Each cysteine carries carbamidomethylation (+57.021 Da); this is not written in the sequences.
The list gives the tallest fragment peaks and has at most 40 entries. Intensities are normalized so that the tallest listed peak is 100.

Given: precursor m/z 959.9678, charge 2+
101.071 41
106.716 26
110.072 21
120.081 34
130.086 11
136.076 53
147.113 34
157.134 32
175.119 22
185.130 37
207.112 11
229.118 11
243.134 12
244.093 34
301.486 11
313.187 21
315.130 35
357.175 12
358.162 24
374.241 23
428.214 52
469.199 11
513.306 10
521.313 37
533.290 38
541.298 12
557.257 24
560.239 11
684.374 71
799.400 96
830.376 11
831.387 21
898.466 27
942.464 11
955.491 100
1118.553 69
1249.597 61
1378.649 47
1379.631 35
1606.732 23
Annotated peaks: 101.071: imm. Q; 120.081: imm. F; 130.086: y1-NH3; 136.076: imm. Y; 147.113: y1; 157.134: a2; 185.130: b2; 229.118: internal DL; 243.134: internal LE; 244.093: internal QD; 313.187: b3; 315.130: internal AQD; 357.175: internal QDL; 358.162: internal DLE; 374.241: y3; 428.214: b4; 513.306: a5; 521.313: y4; 541.298: b5; 684.374: y5; 799.400: y6; 898.466: y7; 955.491: y8; 1118.553: y9; 1249.597: y10; 1378.649: y11; 1606.732: y13
Call: IAQDLEMYGVN[+0.9840]YFNIK
Confidence: 0.99
Calculated monoisotopic mass: 1917.9183 Da
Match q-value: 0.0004
Source protein: Moesin (MSN, A0A1D5NYK7)
Residues: 194-209
Order taken from the database: I1-A2, N14-I15

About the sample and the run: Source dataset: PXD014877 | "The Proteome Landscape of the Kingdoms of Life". Sample details: organism: Gallus gallus; fraction: high-pH fraction 7. The peptides result from digestion with trypsin. The fragmentation method was HCD, and the measurements were made on Q Exactive.